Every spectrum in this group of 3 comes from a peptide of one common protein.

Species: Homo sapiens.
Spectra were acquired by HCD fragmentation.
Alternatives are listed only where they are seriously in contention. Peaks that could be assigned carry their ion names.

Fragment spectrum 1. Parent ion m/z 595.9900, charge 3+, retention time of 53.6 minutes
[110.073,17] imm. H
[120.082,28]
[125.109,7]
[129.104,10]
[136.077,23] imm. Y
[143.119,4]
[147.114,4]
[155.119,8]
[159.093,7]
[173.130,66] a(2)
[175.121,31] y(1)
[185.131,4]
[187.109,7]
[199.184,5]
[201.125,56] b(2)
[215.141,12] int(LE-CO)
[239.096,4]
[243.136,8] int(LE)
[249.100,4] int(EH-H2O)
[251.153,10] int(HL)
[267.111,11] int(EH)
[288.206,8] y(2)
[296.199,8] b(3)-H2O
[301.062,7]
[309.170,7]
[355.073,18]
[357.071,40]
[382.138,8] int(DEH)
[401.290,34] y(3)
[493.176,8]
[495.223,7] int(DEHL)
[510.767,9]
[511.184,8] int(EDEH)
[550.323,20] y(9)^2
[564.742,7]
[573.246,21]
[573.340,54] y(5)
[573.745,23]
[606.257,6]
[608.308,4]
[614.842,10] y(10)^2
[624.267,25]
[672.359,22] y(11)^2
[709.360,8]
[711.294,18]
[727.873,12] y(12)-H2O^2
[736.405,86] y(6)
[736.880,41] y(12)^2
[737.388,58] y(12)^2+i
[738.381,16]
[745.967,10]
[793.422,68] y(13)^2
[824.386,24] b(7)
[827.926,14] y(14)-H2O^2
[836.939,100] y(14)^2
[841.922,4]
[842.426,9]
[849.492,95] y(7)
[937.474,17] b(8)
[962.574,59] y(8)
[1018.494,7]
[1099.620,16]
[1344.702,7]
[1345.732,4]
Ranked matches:
1) LSLEDEHLLYGDIIR (prob. 0.99)

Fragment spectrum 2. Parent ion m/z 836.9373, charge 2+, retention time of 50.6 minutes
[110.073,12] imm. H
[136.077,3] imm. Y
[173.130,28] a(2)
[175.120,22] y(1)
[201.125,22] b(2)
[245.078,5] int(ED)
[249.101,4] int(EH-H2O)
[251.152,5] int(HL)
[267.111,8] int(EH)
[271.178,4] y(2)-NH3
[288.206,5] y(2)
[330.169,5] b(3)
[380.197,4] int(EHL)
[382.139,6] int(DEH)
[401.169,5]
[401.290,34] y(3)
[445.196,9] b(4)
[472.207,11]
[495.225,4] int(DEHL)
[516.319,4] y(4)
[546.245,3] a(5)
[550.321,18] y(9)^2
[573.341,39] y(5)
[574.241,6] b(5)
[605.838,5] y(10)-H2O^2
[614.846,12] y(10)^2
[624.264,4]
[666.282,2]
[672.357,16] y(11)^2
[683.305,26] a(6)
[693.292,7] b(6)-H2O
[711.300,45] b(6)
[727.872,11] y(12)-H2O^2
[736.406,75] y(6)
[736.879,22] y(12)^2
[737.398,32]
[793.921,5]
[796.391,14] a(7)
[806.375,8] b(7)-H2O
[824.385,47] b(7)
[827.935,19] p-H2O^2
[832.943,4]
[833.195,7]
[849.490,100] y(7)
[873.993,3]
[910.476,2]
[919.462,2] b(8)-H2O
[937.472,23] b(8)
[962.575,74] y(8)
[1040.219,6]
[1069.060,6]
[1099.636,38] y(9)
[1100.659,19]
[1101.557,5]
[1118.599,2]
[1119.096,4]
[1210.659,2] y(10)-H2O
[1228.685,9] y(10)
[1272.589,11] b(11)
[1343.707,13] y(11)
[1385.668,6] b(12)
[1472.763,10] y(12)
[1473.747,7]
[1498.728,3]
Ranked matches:
1) SLEDEHLLYGDIIR (prob. 0.99)

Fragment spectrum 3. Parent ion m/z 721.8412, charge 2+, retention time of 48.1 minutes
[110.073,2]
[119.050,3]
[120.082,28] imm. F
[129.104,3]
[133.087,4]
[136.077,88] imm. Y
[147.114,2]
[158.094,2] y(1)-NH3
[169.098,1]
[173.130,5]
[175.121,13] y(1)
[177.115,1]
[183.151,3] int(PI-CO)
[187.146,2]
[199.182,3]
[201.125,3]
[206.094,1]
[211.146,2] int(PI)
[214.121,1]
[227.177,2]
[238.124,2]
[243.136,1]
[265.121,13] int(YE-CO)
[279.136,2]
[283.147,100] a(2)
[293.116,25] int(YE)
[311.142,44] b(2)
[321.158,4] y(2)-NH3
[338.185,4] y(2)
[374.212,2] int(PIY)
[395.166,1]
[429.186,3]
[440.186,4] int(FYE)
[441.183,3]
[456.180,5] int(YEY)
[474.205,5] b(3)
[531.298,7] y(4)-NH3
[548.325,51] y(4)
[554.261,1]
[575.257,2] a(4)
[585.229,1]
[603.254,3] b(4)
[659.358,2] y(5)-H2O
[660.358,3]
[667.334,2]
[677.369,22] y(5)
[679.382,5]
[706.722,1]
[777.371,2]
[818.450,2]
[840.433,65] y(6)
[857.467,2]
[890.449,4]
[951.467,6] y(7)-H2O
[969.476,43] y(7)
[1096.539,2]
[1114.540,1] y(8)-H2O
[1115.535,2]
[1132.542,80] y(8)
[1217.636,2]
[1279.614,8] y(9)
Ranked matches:
1) YFYEYEPIYR (prob. 0.99)

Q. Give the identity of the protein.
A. UDP-GalNAc:beta-1,3-N-acetylgalactosaminyltransferase 1 (B3GALNT1, O75752).

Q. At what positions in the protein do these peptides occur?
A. YFYEYEPIYR (51-60), LSLEDEHLLYGDIIR (131-145), SLEDEHLLYGDIIR (132-145).

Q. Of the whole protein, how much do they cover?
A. The sequence coverage is 25 of 331 residues, equal to 8%.